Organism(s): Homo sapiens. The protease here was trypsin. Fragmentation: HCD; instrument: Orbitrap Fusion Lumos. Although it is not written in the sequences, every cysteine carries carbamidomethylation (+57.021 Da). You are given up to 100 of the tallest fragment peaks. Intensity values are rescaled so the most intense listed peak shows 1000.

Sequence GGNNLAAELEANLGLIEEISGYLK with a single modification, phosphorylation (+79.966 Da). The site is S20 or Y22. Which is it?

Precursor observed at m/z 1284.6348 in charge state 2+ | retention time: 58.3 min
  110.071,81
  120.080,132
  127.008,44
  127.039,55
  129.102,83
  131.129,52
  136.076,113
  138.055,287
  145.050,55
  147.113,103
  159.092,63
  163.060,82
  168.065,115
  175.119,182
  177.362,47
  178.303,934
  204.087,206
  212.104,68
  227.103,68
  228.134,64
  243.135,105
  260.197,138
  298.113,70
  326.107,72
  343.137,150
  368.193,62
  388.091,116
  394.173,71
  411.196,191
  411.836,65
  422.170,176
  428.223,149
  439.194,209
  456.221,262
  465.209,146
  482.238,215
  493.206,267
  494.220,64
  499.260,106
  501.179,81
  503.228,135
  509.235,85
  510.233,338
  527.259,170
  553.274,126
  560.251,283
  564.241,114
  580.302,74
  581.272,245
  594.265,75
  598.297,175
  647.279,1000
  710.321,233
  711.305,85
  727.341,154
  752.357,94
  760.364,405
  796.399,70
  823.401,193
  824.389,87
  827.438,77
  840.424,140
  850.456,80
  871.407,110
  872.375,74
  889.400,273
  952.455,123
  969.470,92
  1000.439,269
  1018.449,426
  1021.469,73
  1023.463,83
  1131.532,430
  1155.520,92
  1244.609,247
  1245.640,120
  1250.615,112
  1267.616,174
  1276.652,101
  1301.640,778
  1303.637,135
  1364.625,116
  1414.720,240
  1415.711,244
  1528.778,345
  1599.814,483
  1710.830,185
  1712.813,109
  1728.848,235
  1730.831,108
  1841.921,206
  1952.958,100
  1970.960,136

The site is Y22: GGNNLAAELEANLGLIEEISGY[+79.9663]LK. y3 at 503.228 and y4 at 560.251 will fit Y22 but will not fit S20.

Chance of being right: 99%
What each peak is: 147.113 y1, 260.197 y2, 503.228 y3, 560.251 y4, 647.279 y5, 760.364 y6, 889.400 y7, 1018.449 y8, 1131.532 y9, 1244.609 y10, 1301.640 y11, 1414.720 y12, 1528.778 y13, 1599.814 y14, 1728.848 y15, 1841.921 y16, 1970.960 y17, 343.137 b4, 456.221 b5, 527.259 b6, 598.297 b7, 727.341 b8, 840.424 b9, 969.470 b10, 1267.616 b13, 129.102 y1-H2O, 871.407 y7-H2O, 872.375 y7-NH3, 1000.439 y8-H2O, 1710.830 y15-H2O, 1952.958 y17-H2O, 326.107 b4-NH3, 439.194 b5-NH3, 510.233 b6-NH3, 581.272 b7-NH3, 710.321 b8-NH3, 823.401 b9-NH3, 1023.463 b11-NH3, 1250.615 b13-NH3, 428.223 a5, 499.260 a6, 228.134 internal NL, 243.135 internal EL, 388.091 internal SGY[+79.9663], 136.076 immonium Y, 1415.711 y12 M+1